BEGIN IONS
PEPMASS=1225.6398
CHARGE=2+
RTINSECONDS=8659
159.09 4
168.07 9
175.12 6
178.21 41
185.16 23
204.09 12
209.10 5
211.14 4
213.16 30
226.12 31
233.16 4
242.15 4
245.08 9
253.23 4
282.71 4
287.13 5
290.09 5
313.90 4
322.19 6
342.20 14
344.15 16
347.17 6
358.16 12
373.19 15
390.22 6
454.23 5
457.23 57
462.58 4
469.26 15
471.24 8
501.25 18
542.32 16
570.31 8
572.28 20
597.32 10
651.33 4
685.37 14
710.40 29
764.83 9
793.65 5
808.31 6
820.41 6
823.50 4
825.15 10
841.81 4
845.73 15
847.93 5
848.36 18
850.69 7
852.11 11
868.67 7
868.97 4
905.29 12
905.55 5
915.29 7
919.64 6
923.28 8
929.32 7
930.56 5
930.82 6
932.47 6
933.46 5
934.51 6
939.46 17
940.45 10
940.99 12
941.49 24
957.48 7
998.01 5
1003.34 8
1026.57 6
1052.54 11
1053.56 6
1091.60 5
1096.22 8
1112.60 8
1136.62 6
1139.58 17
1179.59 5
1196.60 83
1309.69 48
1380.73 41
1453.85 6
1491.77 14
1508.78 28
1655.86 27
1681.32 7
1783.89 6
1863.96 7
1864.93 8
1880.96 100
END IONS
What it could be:
- LVEDIPQFQALGSLNDLQFFR 0.99
Modified residues: none | Elemental formula: C113H172N28O33 | Bonds covered: 18 of 20 | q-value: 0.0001 | Observed mass: 2449.265 Da
Labelled peaks: y1 175.12; y2 322.19; y3 469.26; y4 597.32; y5 710.40; y7 939.46; y8 1052.54; y9 1139.58; y10 1196.60; y11 1309.69; y12 1380.73; y13 1508.78; y14 1655.86; y15 1783.89; y16 1880.96; y16++ 940.99; b2 213.16; b3 342.20; b4 457.23; b5 570.31; y10-NH3 1179.59; y13-NH3 1491.77; y16-NH3++ 932.47; a2 185.16; a5 542.32; internal-IP 211.14; internal-PQ 226.12; internal-ED 245.08; internal-VED 344.15; internal-FQA 347.17; internal-EDI 358.16; internal-PQF 373.19; internal-DIPQ 454.23; internal-PQFQ 501.25; internal-PQFQA 572.28; internal-PQFQAL 685.37; y16++ isotope 941.49

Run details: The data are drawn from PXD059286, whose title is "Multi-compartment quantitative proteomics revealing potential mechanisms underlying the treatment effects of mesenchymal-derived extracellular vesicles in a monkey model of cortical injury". Sample source (organism): Macaca mulatta. Sample conditions: material: depleted plasma; health: cortical injury of primary motor cortex; time: 14 days after injury (before second infusion). The digest was prepared with trypsin. MS/MS on Orbitrap Fusion Lumos, fragmentation by HCD.